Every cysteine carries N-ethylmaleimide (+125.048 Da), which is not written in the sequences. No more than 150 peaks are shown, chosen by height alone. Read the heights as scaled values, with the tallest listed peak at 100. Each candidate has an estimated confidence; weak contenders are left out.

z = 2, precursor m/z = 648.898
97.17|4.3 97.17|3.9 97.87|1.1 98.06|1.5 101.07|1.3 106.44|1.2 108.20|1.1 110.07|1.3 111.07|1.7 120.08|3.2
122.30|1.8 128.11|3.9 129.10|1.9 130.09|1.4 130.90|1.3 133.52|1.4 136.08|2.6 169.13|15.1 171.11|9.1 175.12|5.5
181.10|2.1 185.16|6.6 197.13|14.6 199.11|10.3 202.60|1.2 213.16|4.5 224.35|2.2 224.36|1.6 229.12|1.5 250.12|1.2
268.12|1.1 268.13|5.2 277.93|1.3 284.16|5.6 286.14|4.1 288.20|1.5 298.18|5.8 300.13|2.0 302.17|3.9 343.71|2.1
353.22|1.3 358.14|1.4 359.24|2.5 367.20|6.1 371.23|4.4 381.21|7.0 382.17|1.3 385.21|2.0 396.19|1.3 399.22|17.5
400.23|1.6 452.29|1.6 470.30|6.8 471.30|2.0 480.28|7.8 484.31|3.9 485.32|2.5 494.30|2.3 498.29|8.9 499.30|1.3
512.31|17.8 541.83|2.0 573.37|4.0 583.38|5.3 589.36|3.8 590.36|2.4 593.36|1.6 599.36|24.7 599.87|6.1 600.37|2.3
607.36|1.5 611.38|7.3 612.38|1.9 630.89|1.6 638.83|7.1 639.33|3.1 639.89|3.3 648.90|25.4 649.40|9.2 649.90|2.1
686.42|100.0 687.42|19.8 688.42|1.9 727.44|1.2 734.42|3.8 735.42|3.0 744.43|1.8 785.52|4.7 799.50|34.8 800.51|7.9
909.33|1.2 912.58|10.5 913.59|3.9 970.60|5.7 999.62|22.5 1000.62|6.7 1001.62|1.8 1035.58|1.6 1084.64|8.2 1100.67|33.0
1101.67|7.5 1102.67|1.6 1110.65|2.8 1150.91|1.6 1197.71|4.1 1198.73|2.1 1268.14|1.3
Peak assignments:
- y1 +R, 175.12
- y5, 589.36
- y6 +P, 686.42
- y6(2+), 343.71
- y7 +I, 799.50
- y8 +L, 912.58
- y9 +S, 999.62
- y10 +T, 1100.67
- y11 +P, 1197.71
- y11(2+), 599.36
- b2 +VP, 197.13
- b3 +T, 298.18
- b4 +S, 385.21
- b5 +L, 498.29
- b6 +I, 611.38
- y10-H2O(2+), 541.83
- y11-H2O(2+), 590.36
- b4-H2O, 367.20
- b5-H2O, 480.28
- b6-H2O, 593.36
- a2, 169.13
- a5, 470.30
- a6, 583.38
- parent-H2O(2+), 639.89
- parent(2+), 648.90
- int(PT-CO), 171.11
- int(PT-H2O), 181.10
- int(LV-CO), 185.16
- int(PT), 199.11
- int(LV), 213.16
- int(PTS-H2O), 268.13
- int(TSL-H2O), 284.16
- int(PTS), 286.14
- int(TSL), 302.17
- int(PTSL), 399.22
- int(PTSLI), 512.31
- int(PTSL) 13C, 400.23
- a5 13C, 471.30
- b5 13C, 499.30
- y11(2+) 13C, 599.87
- y11(2+) 13C2, 600.37
- b6 13C, 612.38
- parent(2+) 13C, 649.40
- parent(2+) 13C2, 649.90
- y6 13C, 687.42
- y6 13C2, 688.42
- y7 13C, 800.51
- y8 13C, 913.59
- y9 13C, 1000.62
- y9 13C2, 1001.62
- y10 13C, 1101.67
- y10 13C2, 1102.67
Proposed peptide: VPTSLIPTTLVR
Probability correct: 0.99
Monoisotopic mass: 1295.7813 Da | Bonds covered: 8 of 11 | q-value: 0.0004 | Source protein: RNA-binding protein 4F (Rnp4F, Q9W4D2) | Precursor neutral mass: 1295.781 Da

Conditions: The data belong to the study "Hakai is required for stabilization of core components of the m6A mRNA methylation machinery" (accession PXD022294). The sample material stems from Drosophila melanogaster. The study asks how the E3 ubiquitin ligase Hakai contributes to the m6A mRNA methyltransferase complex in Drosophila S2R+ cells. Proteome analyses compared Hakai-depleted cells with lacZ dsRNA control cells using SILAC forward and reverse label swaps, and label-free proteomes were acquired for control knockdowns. Sample details: strain: S2R+; material: cells; genotype: control knockdown (lacZ dsRNA). Proteins were subjected to digestion with trypsin. Instrument: Q Exactive Plus, HCD.